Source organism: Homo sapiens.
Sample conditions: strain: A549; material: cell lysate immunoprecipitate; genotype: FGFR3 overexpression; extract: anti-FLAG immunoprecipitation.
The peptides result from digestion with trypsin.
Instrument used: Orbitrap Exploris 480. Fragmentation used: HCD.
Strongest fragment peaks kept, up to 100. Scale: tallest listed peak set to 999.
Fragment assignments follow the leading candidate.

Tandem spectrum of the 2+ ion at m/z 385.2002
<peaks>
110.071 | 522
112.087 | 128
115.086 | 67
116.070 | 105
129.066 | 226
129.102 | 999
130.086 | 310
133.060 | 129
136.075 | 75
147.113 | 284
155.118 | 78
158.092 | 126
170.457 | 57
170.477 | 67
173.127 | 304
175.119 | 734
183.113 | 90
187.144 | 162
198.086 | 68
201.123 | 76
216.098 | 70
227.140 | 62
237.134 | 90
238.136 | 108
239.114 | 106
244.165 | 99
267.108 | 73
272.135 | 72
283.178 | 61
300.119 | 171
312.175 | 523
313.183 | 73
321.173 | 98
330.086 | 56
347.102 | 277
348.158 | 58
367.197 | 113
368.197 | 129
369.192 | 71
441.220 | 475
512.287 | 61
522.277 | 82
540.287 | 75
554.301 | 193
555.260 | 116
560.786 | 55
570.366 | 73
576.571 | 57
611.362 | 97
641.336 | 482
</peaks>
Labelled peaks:
110.071 imm H
112.087 imm R-NH3
129.066 b2+
158.092 y1-NH3+
173.127 internal-SI-CO
175.119 y1+
183.113 internal-SI-H2O
198.086 b3-H2O+
201.123 internal-SI
216.098 b3+
239.114 internal-EH-CO
267.108 internal-EH
312.175 y2+
321.173 y5++
441.220 y3+
554.301 y4+
641.336 y5+
Candidate: GASIEHR
Estimated confidence: 95%
Competing matches: none
Modifications: none
Formula: C31H52N12O11
Error: -2.6 ppm
Intensity explained: 49%
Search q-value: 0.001
Measured neutral mass: 768.386 Da
Residues whose order the peaks leave open: G1-A2